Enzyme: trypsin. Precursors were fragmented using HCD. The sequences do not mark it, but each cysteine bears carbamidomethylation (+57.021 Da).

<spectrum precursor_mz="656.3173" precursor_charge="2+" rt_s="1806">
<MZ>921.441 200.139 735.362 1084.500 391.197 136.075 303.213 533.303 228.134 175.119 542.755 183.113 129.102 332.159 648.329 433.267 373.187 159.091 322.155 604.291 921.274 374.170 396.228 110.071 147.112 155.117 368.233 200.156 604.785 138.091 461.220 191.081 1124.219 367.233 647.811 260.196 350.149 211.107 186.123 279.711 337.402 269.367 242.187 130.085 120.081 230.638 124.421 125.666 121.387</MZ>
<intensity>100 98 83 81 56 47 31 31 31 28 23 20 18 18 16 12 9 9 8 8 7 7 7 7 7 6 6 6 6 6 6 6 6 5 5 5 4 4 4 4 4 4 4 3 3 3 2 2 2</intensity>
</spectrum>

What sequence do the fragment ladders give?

Since the precursor at m/z 656.3173 has charge 2+, its neutral mass is 1310.620 Da.

Here is the y series, read from the C-terminus and starting from water plus a proton (19.018):
y1 175.119: +156.101 = R
y2 303.213: +128.094 = K
y4 533.303: +230.090 = a gap (could be E + T, or M + V, in either order)
y5 648.329: +115.026 = D
y6 735.362: +87.033 = S
y7 921.441: +186.079 = W
y8 1084.500: +163.059 = Y
Intact peptide (MH+) less the final y ion: 227.13 = a gap (could be A + R, or L/I + N, or Q + V, in either order)

Here is the b series, read from the N-terminus and starting from a proton (1.007):
b2 228.134: +227.127 = a gap (could be A + R, or L/I + N, or Q + V, in either order)
b3 391.197: +163.063 = Y

So far the sequence reads (227.127 Da)YWSD(230.090 Da)KR, with masses in place of the unread parts.

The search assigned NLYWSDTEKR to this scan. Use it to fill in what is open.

The gap of 227.127 is NL, calculated 227.127.
The gap of 230.090 is TE, calculated 230.090.
The peptide's calculated mass is 1310.626 Da.

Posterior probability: 0.99
Identified fragments:
y7: 921.441
a2: 200.139
y6: 735.362
y8: 1084.500
b3: 391.197
Y immonium: 136.075
y2: 303.213
y4: 533.303
b2: 228.134
y1: 175.119
y8++: 542.755
y5: 648.329
b3-H2O: 373.187
W immonium: 159.091
internal-YW-CO: 322.155
b3-NH3: 374.170
y7++: 461.220
prec-NH3++: 647.811
internal-YW: 350.149
b2-NH3: 211.107